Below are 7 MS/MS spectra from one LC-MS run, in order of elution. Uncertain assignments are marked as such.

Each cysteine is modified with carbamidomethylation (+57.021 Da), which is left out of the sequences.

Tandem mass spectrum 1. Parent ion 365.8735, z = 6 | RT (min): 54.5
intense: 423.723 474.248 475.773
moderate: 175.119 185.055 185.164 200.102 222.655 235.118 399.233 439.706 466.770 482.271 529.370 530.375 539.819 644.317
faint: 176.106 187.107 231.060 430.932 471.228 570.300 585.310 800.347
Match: DDVERGQVLVKPGSVKPHTK as its M+1 isotope - probable
Molecular formula: C95H161N29O30
Bonds covered: 6 of 19
Fragment annotation:
* 231.060 = b2
* 430.932 = y12(3+)
* 466.770 = y9-H2O(2+)
* 471.228 = internal ERGQ
* 475.773 = y9(2+)
* 482.271 = y4
* 539.819 = y10(2+)
* 800.347 = b7

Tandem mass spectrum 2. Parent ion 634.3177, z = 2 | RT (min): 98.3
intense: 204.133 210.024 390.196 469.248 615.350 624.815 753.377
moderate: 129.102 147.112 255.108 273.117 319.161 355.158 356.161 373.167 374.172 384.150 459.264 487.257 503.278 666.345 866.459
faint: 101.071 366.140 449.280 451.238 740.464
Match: QGSQLSYLADGK as its M+1 isotope - secure
Molecular formula: C54H87N15O20
Bonds covered: 9 of 11
Fragment annotation:
* 101.071 = a1
* 129.102 = y1-H2O
* 147.112 = y1
* 204.133 = y2
* 255.108 = b3-H2O
* 273.117 = b3
* 319.161 = y3
* 373.167 = y4-NH3
* 384.150 = b4-NH3
* 390.196 = y4
* 503.278 = y5
* 624.815 = parent-H2O(2+)
* 666.345 = y6
* 753.377 = y7
* 866.459 = y8

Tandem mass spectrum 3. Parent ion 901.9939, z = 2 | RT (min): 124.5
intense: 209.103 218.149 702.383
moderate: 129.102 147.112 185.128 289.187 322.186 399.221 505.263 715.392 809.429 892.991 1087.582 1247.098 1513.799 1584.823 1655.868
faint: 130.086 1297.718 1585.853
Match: LAVDIQQRYPLSEAAK as its M+1 isotope - probable
Molecular formula: C80H132N22O25
Bonds covered: 7 of 15
Fragment annotation:
* 129.102 = y1-H2O
* 130.086 = y1-NH3
* 147.112 = y1
* 185.128 = b2
* 218.149 = y2
* 289.187 = y3
* 399.221 = b4
* 505.263 = y5
* 702.383 = y12(2+)
* 715.392 = y7
* 809.429 = y14(2+)
* 1087.582 = b9
* 1297.718 = b11
* 1513.799 = b13
* 1584.823 = b14
* 1655.868 = b15

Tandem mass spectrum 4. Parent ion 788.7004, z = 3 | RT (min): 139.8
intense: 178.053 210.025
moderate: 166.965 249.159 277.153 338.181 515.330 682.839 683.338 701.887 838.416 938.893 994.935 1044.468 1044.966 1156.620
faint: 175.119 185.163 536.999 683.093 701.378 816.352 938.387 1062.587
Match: YLVLEN[Deamidated]GYRYDGNPGQADYR - probable
Molecular formula: C105H150N28O35
Precursor error: -1.0 ppm
Bonds covered: 6 of 19
Fragment annotation:
* 175.119 = y1
* 249.159 = a2
* 277.153 = b2
* 338.181 = y2
* 816.352 = y14(2+)
* 938.387 = y16(2+)
* 938.893 = y16(2+) iso1
* 994.935 = y17(2+)
* 1044.468 = y18(2+)
* 1044.966 = y18(2+) iso1

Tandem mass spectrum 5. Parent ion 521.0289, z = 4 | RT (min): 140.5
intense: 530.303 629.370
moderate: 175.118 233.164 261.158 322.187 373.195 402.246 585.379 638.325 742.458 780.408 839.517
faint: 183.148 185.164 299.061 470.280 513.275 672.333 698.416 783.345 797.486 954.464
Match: IFADNAHSIGNTPLVQINR as its M+1 isotope - probable
Molecular formula: C91H146N28O28
Bonds covered: 7 of 18
Fragment annotation:
* 175.118 = y1
* 233.164 = a2
* 261.158 = b2
* 402.246 = y3
* 513.275 = y4-NH3
* 530.303 = y4
* 629.370 = y5
* 742.458 = y6
* 839.517 = y7

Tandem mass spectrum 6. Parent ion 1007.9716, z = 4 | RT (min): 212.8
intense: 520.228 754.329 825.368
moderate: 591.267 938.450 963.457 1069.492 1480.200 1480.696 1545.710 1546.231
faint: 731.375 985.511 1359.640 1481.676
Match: ASLEDMLGSIKGNVYYARPQFCTDNGAMIAYAGCQR as its M+1 isotope - uncertain
Fragment annotation:
* 520.228 = y4
* 591.267 = y5
* 754.329 = y6
* 825.368 = y7
* 938.450 = y8
* 963.457 = b26(3+)
* 1069.492 = y9
* 1480.200 = b27(2+)
* 1480.696 = b27(2+) iso1
* 1545.710 = b28(2+)

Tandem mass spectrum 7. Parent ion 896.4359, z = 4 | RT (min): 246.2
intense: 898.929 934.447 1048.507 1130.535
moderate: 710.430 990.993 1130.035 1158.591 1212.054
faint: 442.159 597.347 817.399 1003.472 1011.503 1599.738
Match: MVIGPVIDEGFYYDIAYERPFTPEDMAAIEK as its M+3 isotope - probable
Molecular formula: C165H243N35O50S2
Bonds covered: 11 of 30
Fragment annotation:
* 442.159 = internal YYD
* 597.347 = b6
* 710.430 = b7
* 817.399 = y14(2+)
* 898.929 = y15(2+)
* 934.447 = y16(2+)
* 990.993 = y17(2+)
* 1003.472 = y9
* 1011.503 = b10
* 1048.507 = y18(2+)
* 1130.035 = y19(2+)
* 1130.535 = y19(2+) iso1
* 1158.591 = b11
* 1599.738 = b14

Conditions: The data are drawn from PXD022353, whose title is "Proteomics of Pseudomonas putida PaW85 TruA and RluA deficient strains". Sampled organism(s): Pseudomonas putida KT2440. Sample details: strain: PaW85 (KT2440 isogenic); material: whole cells; genotype: rluA deletion; medium: M9 glucose + casamino acids; time: mid-log phase. The digestion used trypsin. The mass spectrometer was LTQ Orbitrap XL.